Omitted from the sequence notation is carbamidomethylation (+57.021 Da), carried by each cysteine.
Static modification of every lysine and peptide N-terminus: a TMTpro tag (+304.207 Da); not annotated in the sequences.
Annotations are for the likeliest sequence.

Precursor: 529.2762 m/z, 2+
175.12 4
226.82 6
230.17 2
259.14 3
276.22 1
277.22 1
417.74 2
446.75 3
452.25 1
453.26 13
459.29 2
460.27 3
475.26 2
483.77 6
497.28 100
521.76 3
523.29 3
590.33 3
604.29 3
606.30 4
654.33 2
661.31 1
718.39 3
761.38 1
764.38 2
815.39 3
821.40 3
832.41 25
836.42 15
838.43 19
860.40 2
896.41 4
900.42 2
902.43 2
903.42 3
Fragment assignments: y_1 at 175.12, y_5 at 475.26, y_6 at 606.30, b_1 at 452.25, b_3 at 654.33, b_3-CH4SO at 590.33, parent-CH4SO^2 at 497.28
Candidate peptides:
  M(+15.99)MAASAR | 90%
Modifications: oxidation on M1; Calculated mass: 1056.5381 Da; Residues whose order the peaks leave open: A4-A6

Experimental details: Digest: trypsin. Data acquired on Orbitrap Fusion Lumos.